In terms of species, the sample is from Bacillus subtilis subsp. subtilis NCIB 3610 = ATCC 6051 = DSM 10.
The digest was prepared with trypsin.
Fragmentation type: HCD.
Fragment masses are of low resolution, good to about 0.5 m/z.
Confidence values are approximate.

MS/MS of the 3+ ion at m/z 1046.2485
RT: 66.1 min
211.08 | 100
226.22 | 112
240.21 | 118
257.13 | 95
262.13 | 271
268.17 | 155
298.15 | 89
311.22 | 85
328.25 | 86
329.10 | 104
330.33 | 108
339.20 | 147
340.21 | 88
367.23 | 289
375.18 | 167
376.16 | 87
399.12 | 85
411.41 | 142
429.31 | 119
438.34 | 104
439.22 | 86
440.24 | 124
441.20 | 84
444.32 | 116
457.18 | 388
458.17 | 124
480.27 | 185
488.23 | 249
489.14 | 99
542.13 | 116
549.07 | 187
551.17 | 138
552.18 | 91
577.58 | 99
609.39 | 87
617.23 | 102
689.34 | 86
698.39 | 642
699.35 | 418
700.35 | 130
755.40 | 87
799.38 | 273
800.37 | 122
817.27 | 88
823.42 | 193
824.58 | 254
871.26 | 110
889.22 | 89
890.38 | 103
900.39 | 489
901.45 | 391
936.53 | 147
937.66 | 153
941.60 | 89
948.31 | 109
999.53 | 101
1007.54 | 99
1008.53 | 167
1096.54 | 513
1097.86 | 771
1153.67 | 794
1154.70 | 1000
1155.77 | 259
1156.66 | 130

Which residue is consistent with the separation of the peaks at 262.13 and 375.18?
The interval measures 113.05 and matches leucine or isoleucine (L/I), residue mass 113.08.

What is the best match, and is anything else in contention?
KQSIPLGVIAGFADATGGGGWGPVTTPILLSR
Confidence in the match: 99%
Alternatives: none

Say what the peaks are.
257.13,b2
262.13,y2
375.18,y3
457.18,b4
458.17,b4 isotope
488.23,y4
489.14,y4 isotope
698.39,y6
799.38,y7
800.37,y7 isotope
823.42,b8
890.38,b20-H2O++
900.39,y8
936.53,b9
999.53,y9
1007.54,b10
1096.54,y10
1153.67,y11

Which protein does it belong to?
Probable membrane transporter protein YtnM (ytnM, O34430), residues 136 to 167.

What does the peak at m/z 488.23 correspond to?
That peak, m/z 488.23, is y4: the last 4 residues (LLSR), charge 1+.

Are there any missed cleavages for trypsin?
1 (after K1).